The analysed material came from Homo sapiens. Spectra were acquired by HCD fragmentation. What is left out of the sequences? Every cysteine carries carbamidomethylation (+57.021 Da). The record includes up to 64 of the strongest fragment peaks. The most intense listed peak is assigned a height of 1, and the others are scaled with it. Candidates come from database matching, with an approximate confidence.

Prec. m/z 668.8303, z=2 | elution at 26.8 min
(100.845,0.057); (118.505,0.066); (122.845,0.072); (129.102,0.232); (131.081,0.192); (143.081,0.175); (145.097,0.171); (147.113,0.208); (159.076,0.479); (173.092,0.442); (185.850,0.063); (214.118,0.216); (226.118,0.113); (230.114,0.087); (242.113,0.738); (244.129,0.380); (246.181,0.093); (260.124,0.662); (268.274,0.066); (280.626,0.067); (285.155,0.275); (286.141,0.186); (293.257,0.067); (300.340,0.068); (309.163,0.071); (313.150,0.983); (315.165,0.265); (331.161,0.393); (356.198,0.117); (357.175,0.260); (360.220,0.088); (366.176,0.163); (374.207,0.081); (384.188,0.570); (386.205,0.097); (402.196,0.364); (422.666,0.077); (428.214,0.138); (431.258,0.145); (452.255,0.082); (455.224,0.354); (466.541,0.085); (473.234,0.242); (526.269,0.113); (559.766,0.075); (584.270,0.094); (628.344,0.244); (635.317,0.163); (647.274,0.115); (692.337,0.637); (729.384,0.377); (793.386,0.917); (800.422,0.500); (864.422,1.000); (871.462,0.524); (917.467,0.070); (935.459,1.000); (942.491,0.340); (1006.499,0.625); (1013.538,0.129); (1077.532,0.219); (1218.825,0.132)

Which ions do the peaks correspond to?
y1 +K = 147.113; y2 +V = 246.181; y3 +N = 360.220; y4 +A = 431.258; y6 +GM(+15.99) = 635.317; y7 +G = 692.337; y8 +T = 793.386; y9 +A = 864.422; y10 +A = 935.459; y11 +A = 1006.499; y12 +A = 1077.532; b2 +SA = 159.076; b3 +T = 260.124; b4 +A = 331.161; b5 +A = 402.196; b6 +A = 473.234; y1-H2O = 129.102; y7-CH4SO = 628.344; y8-CH4SO = 729.384; y9-CH4SO = 800.422; y10-CH4SO = 871.462; y12-CH4SO = 1013.538; b3-H2O = 242.113; b4-H2O = 313.150; b5-H2O = 384.188; b6-H2O = 455.224; a2 = 131.081; internal AA = 143.081; internal AT-CO = 145.097; internal AT = 173.092; internal NV = 214.118; internal ATA-H2O = 226.118; internal ATG = 230.114; internal ATA = 244.129; internal ANV = 285.155; internal ATAA = 315.165

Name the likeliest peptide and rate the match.
SATAAAATGGM(+15.99)ANVK
Probability correct: 99%
Alternative assignments: n/a

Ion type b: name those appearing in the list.
b2, b3, b4, b5 and b6.

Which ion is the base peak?
The peak at m/z 864.422 is assigned to y9, which represents the last 9 residues (ATGGMANVK), charge 1+.